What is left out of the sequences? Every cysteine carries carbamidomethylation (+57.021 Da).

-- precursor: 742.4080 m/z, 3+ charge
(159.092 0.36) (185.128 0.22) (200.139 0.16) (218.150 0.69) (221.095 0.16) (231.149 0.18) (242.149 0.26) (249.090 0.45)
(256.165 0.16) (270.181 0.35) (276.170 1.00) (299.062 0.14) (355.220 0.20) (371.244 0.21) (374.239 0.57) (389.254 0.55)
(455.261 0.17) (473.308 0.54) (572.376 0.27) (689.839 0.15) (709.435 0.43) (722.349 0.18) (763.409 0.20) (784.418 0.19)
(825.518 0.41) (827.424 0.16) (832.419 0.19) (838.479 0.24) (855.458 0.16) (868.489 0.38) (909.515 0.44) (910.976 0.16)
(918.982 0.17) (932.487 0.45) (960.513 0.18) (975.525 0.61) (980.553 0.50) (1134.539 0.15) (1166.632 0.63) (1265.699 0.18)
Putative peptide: FKLQEGEKVWAAEHVVGVAK
How sure: secure, 99%
Modifications: none
Molecular formula: C103H161N27O28
Theoretical neutral mass: 2224.2004 Da
Precursor error: +0.8 ppm
Explained intensity: 69%
Species: Roseburia intestinalis
Observed mass: 2224.202 Da
Peaks accounted for:
immonium W 159.092
y2-18 200.139
y2 218.150
int LQ 242.149
int VVG 256.165
b2 276.170
y7(2+) 355.220
b3-18 371.244
y4 374.239
b3 389.254
y9(2+) 455.261
y5 473.308
y6 572.376
y7 709.435
b14(2+) 827.424
b7 832.419
y8 838.479
y9 909.515
y17(2+) 918.982
b8 960.513
y18(2+) 975.525
y10 980.553
y11 1166.632
y12 1265.699

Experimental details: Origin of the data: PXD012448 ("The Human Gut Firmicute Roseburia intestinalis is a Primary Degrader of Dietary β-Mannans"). Source organism: Roseburia intestinalis L1-82. Conditions of this sample: strain: L1-82; genome: PRJNA30005; medium: YCFA with 0.5% acetylated galactoglucomannan; time: mid-exponential phase. Proteins were proteolysed with trypsin. Instrument: Q Exactive, HCD.